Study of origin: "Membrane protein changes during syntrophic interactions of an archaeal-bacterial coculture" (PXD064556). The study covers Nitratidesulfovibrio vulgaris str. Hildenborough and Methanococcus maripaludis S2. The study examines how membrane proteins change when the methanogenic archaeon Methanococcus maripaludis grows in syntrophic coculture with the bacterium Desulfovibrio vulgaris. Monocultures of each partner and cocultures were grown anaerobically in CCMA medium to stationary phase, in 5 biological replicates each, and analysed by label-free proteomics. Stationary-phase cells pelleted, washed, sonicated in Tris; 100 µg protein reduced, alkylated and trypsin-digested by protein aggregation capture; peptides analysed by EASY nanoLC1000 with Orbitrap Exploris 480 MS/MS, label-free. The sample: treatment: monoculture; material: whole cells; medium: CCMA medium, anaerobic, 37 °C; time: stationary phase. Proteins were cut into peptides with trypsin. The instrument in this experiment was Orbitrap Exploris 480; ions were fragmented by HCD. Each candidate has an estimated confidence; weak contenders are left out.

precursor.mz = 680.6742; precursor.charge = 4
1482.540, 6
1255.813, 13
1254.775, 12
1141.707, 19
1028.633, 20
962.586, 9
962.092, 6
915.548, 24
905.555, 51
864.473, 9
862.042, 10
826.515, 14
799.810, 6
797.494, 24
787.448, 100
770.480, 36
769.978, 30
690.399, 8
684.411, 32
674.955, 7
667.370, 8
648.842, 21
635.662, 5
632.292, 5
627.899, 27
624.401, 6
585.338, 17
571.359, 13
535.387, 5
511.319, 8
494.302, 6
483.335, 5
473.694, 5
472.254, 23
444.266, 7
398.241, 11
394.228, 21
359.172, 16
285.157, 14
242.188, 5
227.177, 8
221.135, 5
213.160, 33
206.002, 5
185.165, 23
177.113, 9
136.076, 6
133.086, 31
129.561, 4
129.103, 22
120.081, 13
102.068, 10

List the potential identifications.
IVLPFNLISAIGNIILIKPPITGRF [confident]

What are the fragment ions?
immonium F	120.081
a2	185.165
b2	213.160
internal LI	227.177
internal IK	242.188
internal IGN	285.157
internal PFN	359.172
y7(2+)	394.228
internal IGNI	398.241
internal LPFN	472.254
y10(2+)	571.359
internal PFNLI	585.338
y11(2+)	627.899
b6-17	667.370
b6	684.411
y6	690.399
y14(2+)	769.978
y14(2+) M+1	770.480
y7	787.448
b7	797.494
y15(2+)	826.515
y16(2+)	862.042
y17(2+)	905.555
y8	915.548
y18(2+)	962.092
y18(2+) M+1	962.586
y9	1028.633
y10	1141.707
y11	1254.775

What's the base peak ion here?
Ion: y7. m/z: 787.448. Corresponds to the last 7 residues (PPITGRF), charge 1+.

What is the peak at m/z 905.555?
Identity of m/z 905.555: y17(2+) - the last 17 residues (SAIGNIILIKPPITGRF), charge 2+.